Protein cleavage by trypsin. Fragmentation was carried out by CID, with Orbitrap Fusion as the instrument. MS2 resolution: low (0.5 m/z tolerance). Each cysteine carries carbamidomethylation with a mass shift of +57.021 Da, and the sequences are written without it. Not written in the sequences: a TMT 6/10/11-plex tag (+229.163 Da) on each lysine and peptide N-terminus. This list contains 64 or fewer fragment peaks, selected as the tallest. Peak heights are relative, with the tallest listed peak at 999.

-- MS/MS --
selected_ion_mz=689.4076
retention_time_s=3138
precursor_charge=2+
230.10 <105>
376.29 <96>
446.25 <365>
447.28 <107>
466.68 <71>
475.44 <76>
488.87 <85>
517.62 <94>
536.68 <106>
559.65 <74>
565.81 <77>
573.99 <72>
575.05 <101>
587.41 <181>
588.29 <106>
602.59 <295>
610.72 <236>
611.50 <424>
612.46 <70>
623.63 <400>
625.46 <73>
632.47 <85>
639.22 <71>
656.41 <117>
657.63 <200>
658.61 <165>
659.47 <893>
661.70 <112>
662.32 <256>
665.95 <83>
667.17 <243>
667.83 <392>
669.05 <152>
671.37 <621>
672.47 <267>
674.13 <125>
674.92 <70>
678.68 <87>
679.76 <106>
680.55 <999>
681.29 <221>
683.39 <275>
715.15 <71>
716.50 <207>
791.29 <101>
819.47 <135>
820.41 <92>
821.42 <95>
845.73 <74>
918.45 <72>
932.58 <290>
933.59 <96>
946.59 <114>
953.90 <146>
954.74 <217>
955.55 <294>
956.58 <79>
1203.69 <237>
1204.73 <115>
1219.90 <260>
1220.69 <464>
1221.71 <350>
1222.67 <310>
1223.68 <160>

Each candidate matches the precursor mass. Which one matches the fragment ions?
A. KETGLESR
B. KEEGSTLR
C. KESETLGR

C; KESETLGR. For the b and y ions, the match counts are 6 for A, 7 for B and 12 for C.

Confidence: near certain, 99%
Peak assignments: 680.55 = precursor-H2O++, 446.25 = y4, 602.59 = b7++, 932.58 = b4, 662.32 = y6, 1203.69 = b7, 716.50 = b2, 587.41 = b1, 1204.73 = b7 M+1, 447.28 = y4 M+1, 791.29 = y7, 933.59 = b4 M+1, 573.99 = b6++, 466.68 = b4++